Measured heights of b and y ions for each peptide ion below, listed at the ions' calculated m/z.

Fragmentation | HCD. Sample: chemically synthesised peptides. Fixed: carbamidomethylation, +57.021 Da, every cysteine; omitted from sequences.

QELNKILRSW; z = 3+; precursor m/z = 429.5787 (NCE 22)
561.314;999 (y4)
515.314;539 (y8^2+)
458.772;490 (y7^2+)
448.230;230 (y3)
674.398;220 (y5)
579.835;160 (y9^2+)
337.703;130 (y5^2+)
401.750;130 (y6^2+)
541.819;50 (b9^2+)
613.330;50 (b5)
205.097;30 (y1)
258.108;30 (b2)
281.161;30 (y4^2+)
292.129;30 (y2)
363.711;20 (b6^2+)
485.235;20 (b4)
802.493;20 (y6)
307.169;10 (b5^2+)

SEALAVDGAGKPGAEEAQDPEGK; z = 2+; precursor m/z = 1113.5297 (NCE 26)
430.230;999 (y4)
1227.549;849 (y12)
1796.830;529 (b19)
1540.724;260 (y16)
472.240;200 (b5)
999.511;180 (b11)
913.432;170 (y19^2+)
288.119;160 (b3)
1655.751;160 (y17)
770.866;150 (y16^2+)
1005.492;140 (y21^2+)
204.134;130 (y2)
686.336;120 (b7)
1412.665;120 (y14)
545.257;110 (y5)
571.309;100 (b6)
814.394;100 (b9)
871.416;90 (b10)
744.352;80 (y7)
1754.819;70 (y18)
877.913;60 (y18^2+)
1011.966;60 (b21^2+)
1482.707;60 (b16)
1483.702;60 (y15)
1681.803;60 (b18)
401.203;50 (b4)
743.357;50 (b8)
1553.744;50 (b17)

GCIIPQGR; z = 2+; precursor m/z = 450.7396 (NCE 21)
457.252;999 (y4)
331.143;500 (b3)
570.336;390 (y5)
683.420;390 (y6)
218.059;360 (b2)
444.228;130 (b4)
422.229;20 (y7^2+)
232.140;10 (y2)
285.672;10 (y5^2+)

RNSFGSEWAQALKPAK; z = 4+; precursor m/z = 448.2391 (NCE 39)
358.183;999 (b3)
315.203;849 (y3)
147.113;729 (y1)
271.151;420 (b2)
562.273;420 (b5)
627.419;270 (y6)
218.150;240 (y2)
505.252;220 (b4)
443.298;180 (y4)
826.515;160 (y8)
649.305;120 (b6)
755.477;80 (y7)
556.382;60 (y5)
778.348;60 (b7)
413.761;50 (y8^2+)
478.258;50 (y13^3+)

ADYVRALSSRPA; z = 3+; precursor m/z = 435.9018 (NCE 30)
560.317;999 (y10^2+)
617.831;629 (y11^2+)
478.785;290 (y9^2+)
517.273;170 (y5)
187.071;110 (b2)
429.251;90 (y8^2+)
187.108;70 (y2)
608.825;50 (b11^2+)
701.394;50 (y7)
430.241;40 (y4)
630.357;30 (y6)
676.341;30 (b6)
605.304;20 (b5)

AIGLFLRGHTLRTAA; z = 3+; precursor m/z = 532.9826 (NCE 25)
706.910;999 (y13^2+)
621.857;200 (y11^2+)
185.128;190 (b2)
242.150;90 (b3)
548.323;60 (y10^2+)
678.399;60 (y12^2+)
355.234;20 (b4)
483.288;20 (b9^2+)
491.781;20 (y9^2+)
533.811;20 (b10^2+)
632.373;20 (y6)
763.452;20 (y14^2+)

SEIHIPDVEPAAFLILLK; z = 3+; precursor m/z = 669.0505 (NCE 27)
493.326;999 (y9^2+)
985.644;729 (y9)
580.309;539 (b5)
1020.500;420 (b9)
891.457;320 (b8)
817.555;240 (y7)
792.389;220 (b7)
888.592;180 (y8)
467.225;160 (b4)
746.517;140 (y6)
599.449;80 (y5)
510.753;70 (b9^2+)
816.935;70 (b15^2+)
559.280;60 (b10^2+)
486.365;50 (y4)
260.197;40 (y2)
373.281;40 (y3)
396.698;40 (b7^2+)
594.798;40 (b11^2+)
630.317;40 (b12^2+)
147.113;30 (y1)
217.082;30 (b2)
446.232;30 (b8^2+)
713.421;10 (y13^2+)
1114.687;10 (y10)

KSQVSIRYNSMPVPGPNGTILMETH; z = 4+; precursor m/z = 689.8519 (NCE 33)
156.077;999 (y1)
647.832;290 (b11^2+)
745.893;260 (b13^2+)
630.292;200 (y5)
257.124;180 (y2)
582.312;180 (b10^2+)
633.811;170 (y12^2+)
696.359;170 (b12^2+)
517.208;130 (y4)
743.376;80 (y6)
1015.488;80 (y9)
1112.541;70 (y10)
386.167;60 (y3)
822.930;60 (b15^2+)
556.774;50 (y10^2+)
901.445;50 (y8)
747.400;40 (b21^3+)
638.328;30 (b18^3+)
1169.562;30 (y11)
1294.657;30 (b11)
619.321;20 (b17^3+)
844.423;20 (y7)
129.066;10 (y2^2+)